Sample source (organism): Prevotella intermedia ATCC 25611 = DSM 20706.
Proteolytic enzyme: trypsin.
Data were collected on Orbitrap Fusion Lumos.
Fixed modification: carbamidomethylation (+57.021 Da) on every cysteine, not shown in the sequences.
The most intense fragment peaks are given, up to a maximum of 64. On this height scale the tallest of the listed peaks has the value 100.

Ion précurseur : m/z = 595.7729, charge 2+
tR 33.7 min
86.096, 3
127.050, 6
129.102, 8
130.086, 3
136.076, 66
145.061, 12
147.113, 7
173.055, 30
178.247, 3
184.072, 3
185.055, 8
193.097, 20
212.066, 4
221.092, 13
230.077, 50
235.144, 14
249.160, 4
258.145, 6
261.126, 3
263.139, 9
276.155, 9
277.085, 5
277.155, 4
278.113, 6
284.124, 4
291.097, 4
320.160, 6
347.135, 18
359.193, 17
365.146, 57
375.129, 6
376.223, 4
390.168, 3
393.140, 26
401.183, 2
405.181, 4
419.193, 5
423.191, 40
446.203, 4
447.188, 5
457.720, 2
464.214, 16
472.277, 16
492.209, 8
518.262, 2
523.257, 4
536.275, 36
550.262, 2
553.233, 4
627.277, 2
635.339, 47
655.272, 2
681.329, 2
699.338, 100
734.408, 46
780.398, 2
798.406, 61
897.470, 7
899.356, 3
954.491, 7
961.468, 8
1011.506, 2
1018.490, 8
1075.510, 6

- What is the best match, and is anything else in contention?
  #1 N(+0.98)GGYVYIM(+15.99)EK (confidence 99%)

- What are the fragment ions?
  699.338 (y5); 136.076 (immonium Y); 798.406 (y6); 365.146 (a4); 230.077 (b3); 635.339 (y5-64); 734.408 (y6-64); 423.191 (y3); 536.275 (y4); 173.055 (b2); 393.140 (b4); 193.097 (int(GY-28)); 359.193 (y3-64); 472.277 (y4-64); 464.214 (a5); 235.144 (int(YV-28)); 221.092 (int(GY)); 145.061 (a2); 276.155 (y2); 263.139 (int(YV)); 1018.490 (y8); 492.209 (b5); 129.102 (y1-18); 961.468 (y7); 954.491 (y8-64); 897.470 (y7-64); 147.113 (y1); 278.113 (int(GGY)); 375.129 (b4-18); 1075.510 (y9); 320.160 (int(GYV)); 258.145 (y2-18); 277.085 (int(M(+15.99)E)); 376.223 (int(VYI)); 523.257 (int(VYIM(+15.99))); 553.233 (int(YIM(+15.99)E)); 212.066 (b3-18); 277.155 (int(YI)); 405.181 (y3-18); 249.160 (int(YI-28)); 86.096 (immonium L/I); 390.168 (int(IM(+15.99)E)); 261.126 (int(IM(+15.99))); 130.086 (y1-17); 655.272 (b6); 627.277 (a6); 518.262 (y4-18); 681.329 (y5-18); 780.398 (y6-18)